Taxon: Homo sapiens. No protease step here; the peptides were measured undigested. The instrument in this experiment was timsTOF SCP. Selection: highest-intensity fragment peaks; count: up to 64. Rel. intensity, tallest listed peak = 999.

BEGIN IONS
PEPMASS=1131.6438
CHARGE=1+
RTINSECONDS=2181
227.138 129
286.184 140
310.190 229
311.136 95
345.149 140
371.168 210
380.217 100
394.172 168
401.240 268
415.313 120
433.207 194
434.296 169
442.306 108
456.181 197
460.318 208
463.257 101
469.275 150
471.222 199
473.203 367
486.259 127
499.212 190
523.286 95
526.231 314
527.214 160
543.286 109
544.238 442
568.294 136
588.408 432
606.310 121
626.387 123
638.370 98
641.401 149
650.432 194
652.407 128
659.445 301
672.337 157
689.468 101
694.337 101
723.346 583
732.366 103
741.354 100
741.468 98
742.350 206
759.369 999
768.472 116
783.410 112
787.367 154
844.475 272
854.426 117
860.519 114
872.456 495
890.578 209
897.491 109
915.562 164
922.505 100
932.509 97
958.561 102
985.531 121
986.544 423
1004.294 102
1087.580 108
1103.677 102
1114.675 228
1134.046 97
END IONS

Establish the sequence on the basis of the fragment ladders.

A precursor at m/z 1131.6438 with charge 1+ means a neutral mass of 1130.637 Da.

The y ions, taken from the C-terminus, build up from water plus a proton (19.018):
y? 460.318: +441.300 = a stretch of undetermined residues
y? 588.408: +128.090 = K
y? 659.445: +71.037 = A
y? 915.562: +256.117 = maybe Q + Q
Interval from the last y ion to the full peptide (MH+): 216.08 = possibly C + L/I, or D + T, or E + S (order not shown)

b fragments, read from the N-terminus, starting with one proton (1.007):
b? 345.149: +344.142 = a stretch of undetermined residues
b? 473.203: +128.054 = Q
b? 544.238: +71.035 = A
b? 672.337: +128.099 = K
b? 759.369: +87.032 = S
b? 872.456: +113.087 = L/I
b? 985.531: +113.075 = L/I
How far from the last b ion to MH+ minus water? 128.10 = K

The complement of y 915.562 lies 128.06 from b 345.149: Q

Sequence with mass gaps: (216.08 Da)QQAKSLLK. Read L as L or I.

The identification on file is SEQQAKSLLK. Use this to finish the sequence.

The gap of 216.08 is SE, calculated 216.075.
The whole peptide comes to 1130.630 Da, against 1130.637 measured.

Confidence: 99%
Fragment matches: 345.149 (b3); 442.306 (y4-H2O); 460.318 (y4); 473.203 (b4); 526.231 (b5-H2O); 527.214 (b5-NH3); 544.238 (b5); 588.408 (y5); 659.445 (y6); 672.337 (b6); 741.354 (b7-H2O); 742.350 (b7-NH3); 759.369 (b7); 854.426 (b8-H2O); 872.456 (b8); 915.562 (y8); 985.531 (b9)